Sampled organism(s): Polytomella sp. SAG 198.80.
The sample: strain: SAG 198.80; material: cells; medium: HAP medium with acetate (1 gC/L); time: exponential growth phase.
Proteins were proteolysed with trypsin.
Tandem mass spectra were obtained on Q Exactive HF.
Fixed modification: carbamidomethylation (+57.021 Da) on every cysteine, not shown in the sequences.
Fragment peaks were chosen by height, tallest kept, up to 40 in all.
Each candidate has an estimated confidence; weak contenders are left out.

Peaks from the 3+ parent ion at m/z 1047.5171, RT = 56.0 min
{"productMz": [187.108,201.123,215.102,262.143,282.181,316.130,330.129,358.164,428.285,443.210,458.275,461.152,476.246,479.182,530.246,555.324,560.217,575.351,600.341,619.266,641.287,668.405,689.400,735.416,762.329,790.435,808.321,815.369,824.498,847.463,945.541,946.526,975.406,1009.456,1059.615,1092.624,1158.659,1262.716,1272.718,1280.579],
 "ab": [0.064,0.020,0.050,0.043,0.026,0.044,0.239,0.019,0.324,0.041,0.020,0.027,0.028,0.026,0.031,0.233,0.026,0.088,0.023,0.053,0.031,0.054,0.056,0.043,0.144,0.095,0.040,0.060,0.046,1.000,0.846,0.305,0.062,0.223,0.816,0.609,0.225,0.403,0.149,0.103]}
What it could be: {"DVDLSEDEAYLKDNNFNVLVGTNFPLAK": "90%"}
Modified residues: none | Monoisotopic mass: 3139.5350 Da | Precursor error: -1.8 ppm | Matched intensity: 49% | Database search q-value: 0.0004 | From protein: Ubiquitin-like 1-activating enzyme E1A (PPAR00522_LOCUS17357, A0A7S0VEH5) | Neutral mass: 3139.529 Da
Fragment assignments:
a2	187.108
y2-NH3	201.123
b2	215.102
int. PLA	282.181
b3	330.129
y4	428.285
b4	443.210
int. SEDE	461.152
b5	530.246
y5	575.351
y6	689.400
y7	790.435
y8	847.463
y9	946.526
y10	1059.615
y12	1272.718